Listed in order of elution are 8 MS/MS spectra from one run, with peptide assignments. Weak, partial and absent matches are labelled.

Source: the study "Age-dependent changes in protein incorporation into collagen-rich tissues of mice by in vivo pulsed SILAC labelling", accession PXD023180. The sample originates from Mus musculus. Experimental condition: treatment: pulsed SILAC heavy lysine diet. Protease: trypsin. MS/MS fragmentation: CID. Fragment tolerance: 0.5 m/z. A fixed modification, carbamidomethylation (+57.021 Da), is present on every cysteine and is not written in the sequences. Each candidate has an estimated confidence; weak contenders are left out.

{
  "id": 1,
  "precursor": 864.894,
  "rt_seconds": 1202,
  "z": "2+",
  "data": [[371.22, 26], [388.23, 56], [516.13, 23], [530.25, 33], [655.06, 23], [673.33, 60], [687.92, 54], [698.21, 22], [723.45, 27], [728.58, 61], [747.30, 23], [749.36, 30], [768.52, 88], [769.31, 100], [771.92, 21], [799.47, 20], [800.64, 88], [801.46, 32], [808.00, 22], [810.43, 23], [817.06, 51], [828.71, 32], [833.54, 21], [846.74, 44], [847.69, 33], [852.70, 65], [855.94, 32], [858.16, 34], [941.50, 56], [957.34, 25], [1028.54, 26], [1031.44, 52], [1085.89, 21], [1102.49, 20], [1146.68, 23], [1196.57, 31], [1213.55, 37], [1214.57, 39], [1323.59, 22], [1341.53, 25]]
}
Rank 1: EGSP[Oxidation]GAEGSPGRDGAP[Oxidation]GAK - likely
Precursor neutral mass: 1727.773 Da
Matched peaks:
388.23 y4
516.13 y6
941.50 y10
1028.54 y11
1214.57 y13
728.58 y16++
771.92 y17++
800.64 y18++
1213.55 b13
1341.53 b15
371.22 y4-NH3
1323.59 b15-H2O
673.33 a8
855.94 precursor-H2O++

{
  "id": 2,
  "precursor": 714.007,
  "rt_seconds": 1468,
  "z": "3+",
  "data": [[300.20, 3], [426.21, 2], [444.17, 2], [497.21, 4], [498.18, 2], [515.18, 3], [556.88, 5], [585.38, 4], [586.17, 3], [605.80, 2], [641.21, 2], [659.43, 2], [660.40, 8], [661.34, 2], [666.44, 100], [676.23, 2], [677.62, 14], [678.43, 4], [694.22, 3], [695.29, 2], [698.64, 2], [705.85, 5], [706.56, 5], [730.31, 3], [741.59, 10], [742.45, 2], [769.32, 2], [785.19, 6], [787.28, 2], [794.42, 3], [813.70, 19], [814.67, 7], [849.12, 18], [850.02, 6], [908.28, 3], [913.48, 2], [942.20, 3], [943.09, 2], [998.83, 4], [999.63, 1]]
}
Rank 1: GSP[Oxidation]GEAGSAGP[Oxidation]AGPP[Oxidation]GLRGSP[Oxidation]GSR - long shot
Precursor neutral mass: 2138.999 Da
Matched peaks:
556.88 y11++
585.38 y12++
677.62 y14++
705.85 y15++
741.59 y16++
813.70 y18++
849.12 y19++
942.20 y21++
666.44 y22+++
444.17 b5
515.18 b6
730.31 b9
787.28 b10
497.21 b6-H2O
641.21 b8-H2O
769.32 b10-H2O
498.18 b6-H2O isotope

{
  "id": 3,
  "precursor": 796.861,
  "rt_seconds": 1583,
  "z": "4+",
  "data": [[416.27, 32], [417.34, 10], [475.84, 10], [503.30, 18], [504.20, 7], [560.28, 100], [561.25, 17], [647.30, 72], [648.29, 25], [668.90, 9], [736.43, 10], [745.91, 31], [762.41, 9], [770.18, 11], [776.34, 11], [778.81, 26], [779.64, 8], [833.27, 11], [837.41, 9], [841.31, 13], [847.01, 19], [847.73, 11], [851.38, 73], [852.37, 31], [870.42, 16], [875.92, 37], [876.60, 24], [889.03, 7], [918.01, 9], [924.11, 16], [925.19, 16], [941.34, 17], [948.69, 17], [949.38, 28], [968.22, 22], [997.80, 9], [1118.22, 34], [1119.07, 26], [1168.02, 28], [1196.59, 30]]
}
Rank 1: GPEGPP[Oxidation]GKP[Oxidation]GEDGEP[Oxidation]GRNGNTGEVGFSGSP[Oxidation]GAR - long shot
Precursor neutral mass: 3183.415 Da
Matched peaks:
416.27 y4
503.30 y5
560.28 y6
647.30 y7
851.38 y9
475.84 y10++
736.43 b8
668.90 b14++
889.03 b18++
1118.22 b23++
745.91 b23+++
778.81 b24+++
847.01 b26+++
875.92 b27+++
776.34 y8-H2O
417.34 y4 isotope
504.20 y5 isotope
561.25 y6 isotope
648.29 y7 isotope
852.37 y9 isotope

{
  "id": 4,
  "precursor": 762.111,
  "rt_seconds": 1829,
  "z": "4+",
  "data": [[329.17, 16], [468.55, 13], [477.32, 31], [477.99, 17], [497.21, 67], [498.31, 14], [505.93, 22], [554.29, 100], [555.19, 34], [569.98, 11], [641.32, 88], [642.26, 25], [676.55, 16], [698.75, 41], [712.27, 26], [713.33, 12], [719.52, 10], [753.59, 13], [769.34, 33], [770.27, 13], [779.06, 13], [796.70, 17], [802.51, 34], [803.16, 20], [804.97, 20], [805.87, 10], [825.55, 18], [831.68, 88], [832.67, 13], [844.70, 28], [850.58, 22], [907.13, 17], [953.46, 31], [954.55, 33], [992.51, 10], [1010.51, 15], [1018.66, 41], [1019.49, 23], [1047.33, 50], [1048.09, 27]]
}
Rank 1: GHRGFSGLQGPP[Oxidation]GSP[Oxidation]GSP[Oxidation]GEQGPSGASGPAGPR - long shot
Precursor neutral mass: 3044.415 Da
Matched peaks:
329.17 y3
497.21 y5
554.29 y6
641.32 y7
712.27 y8
769.34 y9
953.46 y11
477.32 y11++
1010.51 y12
505.93 y12++
569.98 y13++
719.52 y16++
676.55 b14++
804.97 b17++
954.55 b20++
1018.66 b21++
1047.33 b22++
802.51 b26+++
831.68 b27+++
850.58 b28+++
992.51 y12-H2O
498.31 y5 isotope
713.33 y8 isotope
770.27 y9 isotope

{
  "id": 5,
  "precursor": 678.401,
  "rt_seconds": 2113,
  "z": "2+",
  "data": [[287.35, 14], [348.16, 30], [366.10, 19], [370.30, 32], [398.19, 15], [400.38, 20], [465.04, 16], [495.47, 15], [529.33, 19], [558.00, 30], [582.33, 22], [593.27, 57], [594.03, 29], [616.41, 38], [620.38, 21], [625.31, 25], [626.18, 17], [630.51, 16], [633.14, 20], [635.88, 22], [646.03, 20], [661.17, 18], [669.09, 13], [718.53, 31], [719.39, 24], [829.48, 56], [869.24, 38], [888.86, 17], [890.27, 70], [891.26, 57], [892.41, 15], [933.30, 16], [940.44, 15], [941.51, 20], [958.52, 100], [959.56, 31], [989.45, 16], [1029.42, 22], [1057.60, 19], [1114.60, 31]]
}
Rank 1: GLAGVENVSELK[Label:13C(6)]K[Label:13C(6)] - near certain
Matched intensity: 42%; Species: Mus musculus; Precursor neutral mass: 1354.787 Da; Stretches of unproven order: G1-L2, N7-V8
Matched peaks:
287.35 y2
400.38 y3
529.33 y4
616.41 y5
829.48 y7
958.52 y8
1057.60 y9
1114.60 y10
558.00 y10++
593.27 y11++
398.19 b5
940.44 y8-H2O
941.51 y8-NH3
959.56 y8 isotope

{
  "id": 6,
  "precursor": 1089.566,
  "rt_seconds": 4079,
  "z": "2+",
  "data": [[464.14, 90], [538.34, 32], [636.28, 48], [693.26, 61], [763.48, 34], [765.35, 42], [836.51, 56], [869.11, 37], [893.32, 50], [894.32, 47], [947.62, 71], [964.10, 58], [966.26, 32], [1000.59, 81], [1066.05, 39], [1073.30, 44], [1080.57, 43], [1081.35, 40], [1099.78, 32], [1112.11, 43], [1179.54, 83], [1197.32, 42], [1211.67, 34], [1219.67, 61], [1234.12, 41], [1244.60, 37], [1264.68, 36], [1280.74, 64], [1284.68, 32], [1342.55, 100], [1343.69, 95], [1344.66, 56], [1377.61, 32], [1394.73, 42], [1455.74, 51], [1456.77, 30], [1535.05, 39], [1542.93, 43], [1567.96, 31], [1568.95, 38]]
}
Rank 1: no confident match
Precursor neutral mass: 2177.117 Da

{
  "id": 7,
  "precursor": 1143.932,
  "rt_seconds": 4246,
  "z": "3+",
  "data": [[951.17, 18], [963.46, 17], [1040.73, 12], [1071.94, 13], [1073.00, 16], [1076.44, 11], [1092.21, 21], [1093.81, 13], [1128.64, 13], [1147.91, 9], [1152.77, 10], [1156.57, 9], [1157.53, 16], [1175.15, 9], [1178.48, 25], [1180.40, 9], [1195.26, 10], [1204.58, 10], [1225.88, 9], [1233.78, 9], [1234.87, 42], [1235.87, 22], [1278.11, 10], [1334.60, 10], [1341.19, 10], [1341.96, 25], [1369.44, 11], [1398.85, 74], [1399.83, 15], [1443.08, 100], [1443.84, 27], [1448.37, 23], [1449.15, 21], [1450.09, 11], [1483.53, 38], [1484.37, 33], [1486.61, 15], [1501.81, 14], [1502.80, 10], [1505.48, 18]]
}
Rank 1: SDFNGLNNVLVIELGGNPLKNSGIENGAFQGLK as its M+1 isotope - toss-up; or SDFN[Deamidated]GLNNVLVIELGGNPLKNSGIENGAFQGLK - long shot; or SDFNGLN[Deamidated]NVLVIELGGNPLKNSGIENGAFQGLK - long shot; or SDFNGLNN[Deamidated]VLVIELGGNPLKNSGIENGAFQGLK - long shot
Species: Mus musculus; Precursor neutral mass: 3428.774 Da (M+1 peak)
Matched peaks for the first candidate:
963.46 y9
1334.60 y13
951.17 y19++
1071.94 y21++
1128.64 y22++
1178.48 y23++
1234.87 y24++
1341.19 y26++
1483.53 y29++
1233.78 b24++
1156.57 b11-NH3
1076.44 y10 or y31+++

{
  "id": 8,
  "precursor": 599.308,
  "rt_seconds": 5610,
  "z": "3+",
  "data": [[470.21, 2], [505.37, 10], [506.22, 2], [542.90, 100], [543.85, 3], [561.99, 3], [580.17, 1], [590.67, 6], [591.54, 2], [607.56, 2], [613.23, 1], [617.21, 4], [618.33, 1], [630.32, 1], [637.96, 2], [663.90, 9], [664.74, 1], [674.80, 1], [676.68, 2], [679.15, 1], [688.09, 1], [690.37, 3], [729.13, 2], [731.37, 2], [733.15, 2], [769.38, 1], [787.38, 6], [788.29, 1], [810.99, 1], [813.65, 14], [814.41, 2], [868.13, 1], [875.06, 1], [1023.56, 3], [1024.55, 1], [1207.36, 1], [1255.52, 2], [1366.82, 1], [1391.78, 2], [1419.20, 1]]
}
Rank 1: GLP[Oxidation]GEFGLP[Oxidation]GPAGPRGER - long shot; or GLP[Oxidation]GEFGLPGPAGP[Oxidation]RGER - long shot
Precursor neutral mass: 1794.902 Da
Matched peaks for the first candidate:
505.37 y10++
561.99 y11++
590.67 y12++
663.90 y13++
813.65 y16++
542.90 y16+++
617.21 b6
787.38 b8
618.33 b6 isotope
788.29 b8 isotope